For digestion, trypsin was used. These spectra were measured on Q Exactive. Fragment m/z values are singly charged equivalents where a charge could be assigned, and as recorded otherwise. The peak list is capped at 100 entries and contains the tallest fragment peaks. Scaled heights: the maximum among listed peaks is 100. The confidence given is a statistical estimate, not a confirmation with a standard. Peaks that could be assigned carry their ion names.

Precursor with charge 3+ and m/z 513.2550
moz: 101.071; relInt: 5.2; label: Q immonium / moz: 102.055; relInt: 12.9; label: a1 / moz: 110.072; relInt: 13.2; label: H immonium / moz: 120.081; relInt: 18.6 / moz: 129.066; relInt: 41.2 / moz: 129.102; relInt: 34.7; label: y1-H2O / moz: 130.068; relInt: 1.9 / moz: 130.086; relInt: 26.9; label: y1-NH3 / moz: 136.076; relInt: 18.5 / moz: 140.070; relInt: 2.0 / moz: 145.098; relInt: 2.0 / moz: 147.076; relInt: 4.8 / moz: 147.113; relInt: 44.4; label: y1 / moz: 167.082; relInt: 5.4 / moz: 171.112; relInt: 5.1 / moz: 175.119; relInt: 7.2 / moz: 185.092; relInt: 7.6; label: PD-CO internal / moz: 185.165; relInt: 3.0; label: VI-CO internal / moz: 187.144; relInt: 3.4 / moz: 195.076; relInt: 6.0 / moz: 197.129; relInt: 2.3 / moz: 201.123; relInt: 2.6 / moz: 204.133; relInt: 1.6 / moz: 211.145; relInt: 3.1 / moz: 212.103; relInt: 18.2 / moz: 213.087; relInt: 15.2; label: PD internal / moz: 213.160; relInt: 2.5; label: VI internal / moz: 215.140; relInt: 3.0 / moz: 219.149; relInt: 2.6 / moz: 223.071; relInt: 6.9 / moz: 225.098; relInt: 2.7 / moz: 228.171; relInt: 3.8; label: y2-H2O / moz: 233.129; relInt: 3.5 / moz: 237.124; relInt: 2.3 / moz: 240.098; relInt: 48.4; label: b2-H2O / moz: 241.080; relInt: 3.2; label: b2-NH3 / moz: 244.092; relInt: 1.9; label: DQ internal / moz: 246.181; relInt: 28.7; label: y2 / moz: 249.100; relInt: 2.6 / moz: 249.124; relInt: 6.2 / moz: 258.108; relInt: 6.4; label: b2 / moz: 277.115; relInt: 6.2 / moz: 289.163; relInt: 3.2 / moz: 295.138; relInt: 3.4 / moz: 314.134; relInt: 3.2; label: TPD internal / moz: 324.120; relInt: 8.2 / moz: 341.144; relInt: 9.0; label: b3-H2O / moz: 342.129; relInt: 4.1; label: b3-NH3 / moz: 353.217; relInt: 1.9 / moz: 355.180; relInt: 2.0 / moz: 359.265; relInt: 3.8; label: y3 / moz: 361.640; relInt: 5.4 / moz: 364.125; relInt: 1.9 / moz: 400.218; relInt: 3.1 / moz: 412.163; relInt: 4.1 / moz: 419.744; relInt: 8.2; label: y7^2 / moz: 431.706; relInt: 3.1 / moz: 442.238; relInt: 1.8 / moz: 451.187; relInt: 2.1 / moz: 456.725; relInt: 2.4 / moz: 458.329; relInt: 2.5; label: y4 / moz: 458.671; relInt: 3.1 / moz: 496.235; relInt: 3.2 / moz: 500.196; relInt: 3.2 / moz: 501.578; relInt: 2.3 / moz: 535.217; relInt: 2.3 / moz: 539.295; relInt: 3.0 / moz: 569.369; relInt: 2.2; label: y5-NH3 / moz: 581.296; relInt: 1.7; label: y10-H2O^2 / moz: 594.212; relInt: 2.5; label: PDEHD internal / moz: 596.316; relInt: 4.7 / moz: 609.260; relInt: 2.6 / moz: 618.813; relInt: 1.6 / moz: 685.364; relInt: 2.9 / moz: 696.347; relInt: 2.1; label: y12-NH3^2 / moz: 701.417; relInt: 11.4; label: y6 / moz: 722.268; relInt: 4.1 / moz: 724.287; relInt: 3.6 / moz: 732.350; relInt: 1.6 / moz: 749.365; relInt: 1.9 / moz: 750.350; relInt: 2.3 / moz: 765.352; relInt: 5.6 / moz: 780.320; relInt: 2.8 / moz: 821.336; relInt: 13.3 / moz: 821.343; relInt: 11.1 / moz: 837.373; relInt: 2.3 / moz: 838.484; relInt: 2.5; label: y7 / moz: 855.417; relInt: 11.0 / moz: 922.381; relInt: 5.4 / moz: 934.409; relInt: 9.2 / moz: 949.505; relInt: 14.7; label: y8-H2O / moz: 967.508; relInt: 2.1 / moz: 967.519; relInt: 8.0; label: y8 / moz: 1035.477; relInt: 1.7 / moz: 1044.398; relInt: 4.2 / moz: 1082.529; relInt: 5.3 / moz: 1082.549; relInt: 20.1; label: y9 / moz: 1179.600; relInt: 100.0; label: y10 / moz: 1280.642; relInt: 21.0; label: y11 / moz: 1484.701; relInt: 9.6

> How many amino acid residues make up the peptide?
Peptide length = 13 residues.

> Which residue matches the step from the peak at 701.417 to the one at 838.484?
The peaks are 137.067 apart, matching histidine (H) with residue mass 137.059.

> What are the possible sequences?
EQTPDEHDQVIVK
Est. probability: 0.99

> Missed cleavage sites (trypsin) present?
Zero missed sites.

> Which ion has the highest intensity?
The identity of the m/z 1179.600 peak is y10: the last 10 residues (PDEHDQVIVK), charge 1+.

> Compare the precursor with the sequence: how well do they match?
The calculated m/z is 513.2546, so the error is +0.8 ppm.